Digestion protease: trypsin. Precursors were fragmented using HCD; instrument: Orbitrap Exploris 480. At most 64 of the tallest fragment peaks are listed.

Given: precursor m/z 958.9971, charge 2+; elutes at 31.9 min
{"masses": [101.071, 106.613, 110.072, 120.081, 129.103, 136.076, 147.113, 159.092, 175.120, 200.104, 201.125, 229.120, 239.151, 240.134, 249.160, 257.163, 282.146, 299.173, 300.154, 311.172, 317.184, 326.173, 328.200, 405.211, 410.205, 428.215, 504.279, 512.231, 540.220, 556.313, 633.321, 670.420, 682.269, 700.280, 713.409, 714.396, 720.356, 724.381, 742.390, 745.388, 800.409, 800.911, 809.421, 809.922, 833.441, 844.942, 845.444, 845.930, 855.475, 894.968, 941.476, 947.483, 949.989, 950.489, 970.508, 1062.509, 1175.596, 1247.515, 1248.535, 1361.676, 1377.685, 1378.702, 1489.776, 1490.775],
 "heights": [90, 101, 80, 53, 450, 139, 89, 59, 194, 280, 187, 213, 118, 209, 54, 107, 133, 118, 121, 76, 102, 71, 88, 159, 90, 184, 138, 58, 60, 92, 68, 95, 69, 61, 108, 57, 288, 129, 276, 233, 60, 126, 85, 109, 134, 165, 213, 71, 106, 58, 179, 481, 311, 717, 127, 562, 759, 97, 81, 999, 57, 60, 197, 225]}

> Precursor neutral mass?
Multiplying (m/z − 1.00728) by 2 gives a neutral mass of 1915.980 Da.

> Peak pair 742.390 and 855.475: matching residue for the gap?
Measured gap 113.085 versus residue mass 113.084: a match to leucine or isoleucine (L/I).

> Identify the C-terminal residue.
Arginine [R].

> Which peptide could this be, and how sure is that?
#1 EVAQKWLDNISEVTER | firm

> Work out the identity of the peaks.
imm Q (101.071) | imm W (159.092) | y(1) (175.120) | int AQ (200.104) | a(2) (201.125) | b(2) (229.120) | int QK (257.163) | b(3)-H2O (282.146) | int VAQ (299.173) | b(3) (300.154) | int AQK (328.200) | y(3) (405.211) | b(4)-H2O (410.205) | b(4) (428.215) | y(4) (504.279) | b(5) (556.313) | y(5) (633.321) | a(6) (714.396) | y(6) (720.356) | b(6)-H2O (724.381) | b(6) (742.390) | y(12) 2+ (745.388) | y(13)-H2O 2+ (800.409) | y(13)-NH3 2+ (800.911) | y(13) 2+ (809.421) | y(13) 2+ 13C (809.922) | y(7) (833.441) | y(14) 2+ (844.942) | y(14) 2+ 13C (845.444) | b(7) (855.475) | y(8) (947.483) | parent-H2O 2+ (949.989) | parent-NH3 2+ (950.489) | b(8) (970.508) | y(9) (1062.509) | y(10) (1175.596) | y(11) (1361.676) | y(12) (1489.776) | y(12) 13C (1490.775)

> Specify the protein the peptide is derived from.
S-adenosylmethionine synthase (mat, P0CW63, Methanococcus maripaludis), residues 381 to 396.